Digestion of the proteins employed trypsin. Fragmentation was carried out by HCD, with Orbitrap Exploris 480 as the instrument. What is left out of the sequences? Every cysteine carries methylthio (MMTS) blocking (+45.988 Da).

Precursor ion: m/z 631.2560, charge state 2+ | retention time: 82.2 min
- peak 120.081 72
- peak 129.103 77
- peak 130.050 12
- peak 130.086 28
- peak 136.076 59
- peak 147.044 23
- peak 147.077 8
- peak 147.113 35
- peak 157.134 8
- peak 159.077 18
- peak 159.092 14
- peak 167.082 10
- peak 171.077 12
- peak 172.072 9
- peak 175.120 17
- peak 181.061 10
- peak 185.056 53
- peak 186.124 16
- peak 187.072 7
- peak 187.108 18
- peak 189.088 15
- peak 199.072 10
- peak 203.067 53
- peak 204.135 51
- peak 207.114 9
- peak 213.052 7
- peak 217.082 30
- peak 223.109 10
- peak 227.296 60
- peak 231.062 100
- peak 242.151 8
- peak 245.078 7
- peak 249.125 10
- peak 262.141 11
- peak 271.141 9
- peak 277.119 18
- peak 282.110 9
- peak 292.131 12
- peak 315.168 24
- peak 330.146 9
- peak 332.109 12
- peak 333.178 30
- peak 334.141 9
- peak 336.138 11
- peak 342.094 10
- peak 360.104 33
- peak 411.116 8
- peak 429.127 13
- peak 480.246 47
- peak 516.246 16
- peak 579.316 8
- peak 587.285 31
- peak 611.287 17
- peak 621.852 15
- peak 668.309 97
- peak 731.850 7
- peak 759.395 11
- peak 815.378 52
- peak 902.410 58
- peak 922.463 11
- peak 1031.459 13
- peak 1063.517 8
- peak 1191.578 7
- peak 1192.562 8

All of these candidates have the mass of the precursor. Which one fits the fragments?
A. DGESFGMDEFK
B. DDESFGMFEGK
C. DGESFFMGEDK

DDESFGMFEGK, labeled B. Matched b and y ions: 1 for A, 11 for B and 2 for C.

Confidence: 0.99
Peak annotations:
147.113,y(1)
204.135,y(2)
333.178,y(3)
480.246,y(4)
611.287,y(5)
668.309,y(6)
815.378,y(7)
902.410,y(8)
1031.459,y(9)
231.062,b(2)
360.104,b(3)
129.103,y(1)-H2O
130.086,y(1)-NH3
186.124,y(2)-H2O
187.108,y(2)-NH3
315.168,y(3)-H2O
213.052,b(2)-H2O
342.094,b(3)-H2O
429.127,b(4)-H2O
203.067,a(2)
332.109,a(3)
159.077,int. EG-CO
187.072,int. EG
189.088,int. ES-CO
199.072,int. ES-H2O
217.082,int. ES
245.078,int. DE
249.125,int. FE-CO
277.119,int. FE
292.131,int. SFG
334.141,int. FEG
336.138,int. FGM
120.081,imm. F